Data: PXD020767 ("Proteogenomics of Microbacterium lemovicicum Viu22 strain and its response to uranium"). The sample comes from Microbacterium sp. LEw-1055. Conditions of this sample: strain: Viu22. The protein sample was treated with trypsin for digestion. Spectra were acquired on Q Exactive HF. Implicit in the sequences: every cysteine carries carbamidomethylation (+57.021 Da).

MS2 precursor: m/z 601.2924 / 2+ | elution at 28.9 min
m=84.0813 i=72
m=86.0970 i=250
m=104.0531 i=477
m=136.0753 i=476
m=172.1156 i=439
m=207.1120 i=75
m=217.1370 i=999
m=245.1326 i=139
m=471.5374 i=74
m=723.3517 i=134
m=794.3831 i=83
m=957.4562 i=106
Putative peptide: MLYATTSASEK - 90%
Modified residues: none | Elemental formula: C51H84N12O19S | Precursor error: +0.5 ppm | Matched intensity: 82% | Cleavages seen: 3 of 10 | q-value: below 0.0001 | Residues whose order the peaks leave open: M1-L2, T5-K11
Peak assignments: 84.0813 is immonium K-NH3, 86.0970 is immonium L/I, 104.0531 is immonium M, 136.0753 is immonium Y, 217.1370 is a2, 245.1326 is b2, 723.3517 is y7, 794.3831 is y8, 957.4562 is y9